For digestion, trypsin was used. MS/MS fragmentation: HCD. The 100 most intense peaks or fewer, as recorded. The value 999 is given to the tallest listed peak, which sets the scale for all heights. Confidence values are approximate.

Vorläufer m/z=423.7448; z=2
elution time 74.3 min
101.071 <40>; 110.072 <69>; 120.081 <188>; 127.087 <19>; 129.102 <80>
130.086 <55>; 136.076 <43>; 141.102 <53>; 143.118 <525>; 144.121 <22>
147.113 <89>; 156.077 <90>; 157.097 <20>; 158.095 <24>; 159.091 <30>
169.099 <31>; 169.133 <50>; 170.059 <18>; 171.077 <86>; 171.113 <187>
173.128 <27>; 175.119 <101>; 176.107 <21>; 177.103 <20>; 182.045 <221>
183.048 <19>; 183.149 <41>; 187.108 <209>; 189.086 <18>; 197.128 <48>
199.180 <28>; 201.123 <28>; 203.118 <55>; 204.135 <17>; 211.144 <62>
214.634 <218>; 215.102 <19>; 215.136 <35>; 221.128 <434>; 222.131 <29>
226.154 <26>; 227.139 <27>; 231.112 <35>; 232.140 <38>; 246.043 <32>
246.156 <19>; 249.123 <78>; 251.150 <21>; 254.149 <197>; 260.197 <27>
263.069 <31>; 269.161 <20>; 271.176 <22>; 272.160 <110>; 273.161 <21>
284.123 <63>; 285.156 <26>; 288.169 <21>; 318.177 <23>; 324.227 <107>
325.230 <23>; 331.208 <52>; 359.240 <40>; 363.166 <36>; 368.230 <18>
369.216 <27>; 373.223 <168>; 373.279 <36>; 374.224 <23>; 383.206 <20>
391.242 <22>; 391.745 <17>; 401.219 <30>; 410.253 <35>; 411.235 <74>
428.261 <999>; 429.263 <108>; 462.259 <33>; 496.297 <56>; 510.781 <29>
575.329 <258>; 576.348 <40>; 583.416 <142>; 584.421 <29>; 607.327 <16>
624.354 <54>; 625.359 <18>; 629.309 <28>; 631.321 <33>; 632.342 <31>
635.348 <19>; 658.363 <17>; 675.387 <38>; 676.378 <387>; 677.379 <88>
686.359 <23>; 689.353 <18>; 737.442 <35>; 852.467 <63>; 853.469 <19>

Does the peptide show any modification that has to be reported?
Nope.

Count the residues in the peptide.
A total of 8 residues.

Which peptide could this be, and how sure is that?
GLTFPVGR
Confidence: 99%

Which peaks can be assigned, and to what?
imm(F) 120.081, int(VG-CO) 129.102, a2 143.118, a2 13C 144.121, int(VG) 157.097, y1-NH3 158.095, int(PV-CO) 169.133, b2 171.113, y1 175.119, int(PV) 197.128, y4²⁺ 214.634, y4²⁺ 13C 215.136, int(TF-CO) 221.128, int(TF-CO) 13C 222.131, int(TF-H2O) 231.112, y2 232.140, int(TF) 249.123, b3-H2O 254.149, b3 272.160, b3 13C 273.161, y5²⁺ 288.169, y3 331.208, b4-H2O 401.219, y4-H2O 410.253, y4-NH3 411.235, y4 428.261, y4 13C 429.263, y5 575.329, y6-H2O 658.363, y6 676.378, y6 13C 677.379

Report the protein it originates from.
Histone H2A.2 (HTA2, Q59VP2, Candida albicans), residues 23 to 30; it is shared, with other genes numbering 1.